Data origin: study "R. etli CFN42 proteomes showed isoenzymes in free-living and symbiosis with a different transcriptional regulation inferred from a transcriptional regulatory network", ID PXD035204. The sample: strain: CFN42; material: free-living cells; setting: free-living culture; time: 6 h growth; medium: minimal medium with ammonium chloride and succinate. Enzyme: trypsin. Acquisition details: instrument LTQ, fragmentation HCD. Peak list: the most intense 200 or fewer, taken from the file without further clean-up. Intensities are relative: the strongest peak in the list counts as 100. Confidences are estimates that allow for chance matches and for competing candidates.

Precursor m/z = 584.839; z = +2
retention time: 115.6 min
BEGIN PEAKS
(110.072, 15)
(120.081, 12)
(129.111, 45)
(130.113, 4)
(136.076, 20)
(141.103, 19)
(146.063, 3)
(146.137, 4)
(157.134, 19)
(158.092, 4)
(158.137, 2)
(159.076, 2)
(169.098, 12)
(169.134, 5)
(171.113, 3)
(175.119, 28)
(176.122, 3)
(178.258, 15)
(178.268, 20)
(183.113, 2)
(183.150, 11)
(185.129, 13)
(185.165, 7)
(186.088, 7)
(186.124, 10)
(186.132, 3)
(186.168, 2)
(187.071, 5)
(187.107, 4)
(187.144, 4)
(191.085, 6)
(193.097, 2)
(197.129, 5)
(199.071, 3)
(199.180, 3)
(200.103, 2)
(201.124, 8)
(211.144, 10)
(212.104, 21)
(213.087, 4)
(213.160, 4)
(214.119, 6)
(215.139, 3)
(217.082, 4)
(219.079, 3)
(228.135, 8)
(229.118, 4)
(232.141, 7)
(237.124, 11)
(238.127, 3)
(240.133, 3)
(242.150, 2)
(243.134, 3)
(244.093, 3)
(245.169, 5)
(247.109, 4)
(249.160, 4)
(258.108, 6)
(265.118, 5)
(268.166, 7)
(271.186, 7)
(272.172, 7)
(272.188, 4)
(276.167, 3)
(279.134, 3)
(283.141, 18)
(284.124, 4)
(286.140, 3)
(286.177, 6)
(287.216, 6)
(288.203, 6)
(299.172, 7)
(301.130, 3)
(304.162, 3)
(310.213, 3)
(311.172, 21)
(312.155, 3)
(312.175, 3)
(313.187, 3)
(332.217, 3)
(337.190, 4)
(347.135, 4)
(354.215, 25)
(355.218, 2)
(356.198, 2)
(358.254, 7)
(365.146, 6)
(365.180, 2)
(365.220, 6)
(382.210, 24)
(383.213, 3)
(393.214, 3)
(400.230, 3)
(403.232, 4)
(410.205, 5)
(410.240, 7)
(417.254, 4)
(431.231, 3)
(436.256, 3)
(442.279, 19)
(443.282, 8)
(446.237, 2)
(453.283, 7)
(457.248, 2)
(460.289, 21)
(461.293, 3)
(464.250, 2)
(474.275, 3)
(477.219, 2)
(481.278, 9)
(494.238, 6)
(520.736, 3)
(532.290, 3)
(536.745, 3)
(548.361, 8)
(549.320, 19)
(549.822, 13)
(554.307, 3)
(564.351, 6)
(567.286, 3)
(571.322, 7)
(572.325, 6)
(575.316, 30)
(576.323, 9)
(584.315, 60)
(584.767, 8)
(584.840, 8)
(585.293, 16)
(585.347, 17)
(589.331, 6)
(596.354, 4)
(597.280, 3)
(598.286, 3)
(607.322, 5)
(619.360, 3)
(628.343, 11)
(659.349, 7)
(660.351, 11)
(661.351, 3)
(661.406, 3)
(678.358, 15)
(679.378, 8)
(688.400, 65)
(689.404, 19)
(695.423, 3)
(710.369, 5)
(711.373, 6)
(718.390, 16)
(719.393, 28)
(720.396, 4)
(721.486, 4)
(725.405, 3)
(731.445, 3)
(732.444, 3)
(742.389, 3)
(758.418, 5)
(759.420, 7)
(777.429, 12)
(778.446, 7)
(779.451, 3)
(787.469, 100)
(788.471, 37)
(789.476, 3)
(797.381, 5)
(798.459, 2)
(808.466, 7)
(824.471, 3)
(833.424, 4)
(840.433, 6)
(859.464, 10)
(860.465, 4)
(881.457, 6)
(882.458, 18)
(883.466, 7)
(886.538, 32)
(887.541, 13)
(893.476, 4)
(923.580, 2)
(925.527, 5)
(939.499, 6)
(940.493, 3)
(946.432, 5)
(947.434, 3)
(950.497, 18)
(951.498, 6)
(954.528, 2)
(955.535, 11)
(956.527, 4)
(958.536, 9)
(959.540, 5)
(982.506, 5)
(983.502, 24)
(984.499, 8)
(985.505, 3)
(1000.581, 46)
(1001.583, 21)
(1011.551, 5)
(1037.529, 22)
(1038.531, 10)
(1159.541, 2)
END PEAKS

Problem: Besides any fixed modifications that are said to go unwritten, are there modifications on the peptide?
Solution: No, there is none to report.

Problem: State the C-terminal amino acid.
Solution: Arginine (R).

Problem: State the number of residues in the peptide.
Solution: Its length is 11 residues.

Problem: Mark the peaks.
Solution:
787.469 y_7+
688.400 y_6+
1000.581 y_9+
788.471 y_7+ isotope
886.538 y_8+
575.316 y_5+
175.119 y_1+
354.215 a_4+
382.210 b_4+
460.289 y_4+
311.172 internal-PNV
1001.583 y_9+ isotope
141.103 a_2+
549.320 y_10++
689.404 y_6+ isotope
442.279 y_4-H2O+
283.141 b_3+
887.541 y_8+ isotope
549.822 y_10++ isotope
169.098 b_2+
576.323 y_5+ isotope
481.278 b_5+
443.282 y_4-H2O+ isotope
584.840 parent++
268.166 internal-AIT-H2O
410.240 internal-PNVV
453.283 a_5+
286.177 internal-AIT
158.092 y_1-NH3+
461.293 y_4+ isotope
176.122 y_1+ isotope
276.167 y_2+
313.187 internal-NVV
383.213 b_4+ isotope
789.476 y_7+ 2nd isotope
312.175 internal-PNV isotope
464.250 b_5-NH3+
365.180 b_4-NH3+
355.218 a_4+ isotope

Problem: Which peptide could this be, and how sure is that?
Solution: APNVVLDAITR 99%

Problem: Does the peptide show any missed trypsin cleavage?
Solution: Zero missed sites.